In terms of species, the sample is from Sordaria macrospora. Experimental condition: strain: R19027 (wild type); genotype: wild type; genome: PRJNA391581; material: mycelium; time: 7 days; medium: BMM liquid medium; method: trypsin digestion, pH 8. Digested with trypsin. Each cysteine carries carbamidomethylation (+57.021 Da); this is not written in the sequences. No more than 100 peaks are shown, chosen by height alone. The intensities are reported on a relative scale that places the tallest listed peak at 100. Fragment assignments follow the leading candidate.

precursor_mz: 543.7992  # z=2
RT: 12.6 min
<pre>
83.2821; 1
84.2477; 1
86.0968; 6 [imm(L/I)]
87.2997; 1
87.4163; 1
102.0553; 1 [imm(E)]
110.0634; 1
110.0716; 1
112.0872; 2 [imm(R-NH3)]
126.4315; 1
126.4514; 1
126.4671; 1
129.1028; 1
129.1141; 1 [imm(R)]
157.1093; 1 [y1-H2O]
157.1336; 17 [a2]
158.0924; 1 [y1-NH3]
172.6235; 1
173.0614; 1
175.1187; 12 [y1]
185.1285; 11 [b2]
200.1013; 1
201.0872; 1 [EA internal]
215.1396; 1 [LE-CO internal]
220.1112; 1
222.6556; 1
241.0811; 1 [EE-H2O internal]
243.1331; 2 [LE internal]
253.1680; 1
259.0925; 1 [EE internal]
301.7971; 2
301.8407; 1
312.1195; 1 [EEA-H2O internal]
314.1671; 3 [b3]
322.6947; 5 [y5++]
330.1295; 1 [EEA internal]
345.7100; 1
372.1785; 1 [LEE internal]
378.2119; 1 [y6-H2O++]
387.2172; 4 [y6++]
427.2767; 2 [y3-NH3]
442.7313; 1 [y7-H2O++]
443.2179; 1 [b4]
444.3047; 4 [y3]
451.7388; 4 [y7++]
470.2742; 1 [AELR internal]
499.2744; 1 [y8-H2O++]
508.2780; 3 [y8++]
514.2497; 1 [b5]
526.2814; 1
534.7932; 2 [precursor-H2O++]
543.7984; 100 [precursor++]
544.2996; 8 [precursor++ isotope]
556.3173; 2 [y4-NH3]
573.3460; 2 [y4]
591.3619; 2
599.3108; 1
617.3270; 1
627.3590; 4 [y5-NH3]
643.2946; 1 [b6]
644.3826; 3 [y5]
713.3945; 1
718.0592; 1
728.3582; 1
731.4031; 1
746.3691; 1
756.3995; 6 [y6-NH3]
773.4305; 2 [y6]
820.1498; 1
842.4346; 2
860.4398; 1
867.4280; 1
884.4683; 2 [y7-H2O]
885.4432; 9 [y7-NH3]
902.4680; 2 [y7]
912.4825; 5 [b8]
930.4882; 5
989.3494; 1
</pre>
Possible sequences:
- ALEEAELRR (99%)
Modifications: none
Formula: C45H79N15O16
Error: +0.9 ppm
Share of listed intensity explained: 90%
Cleavages seen: 7 of 8
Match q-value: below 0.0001
Species: Sordaria macrospora
Order not fixed by the main ion series: L7-R8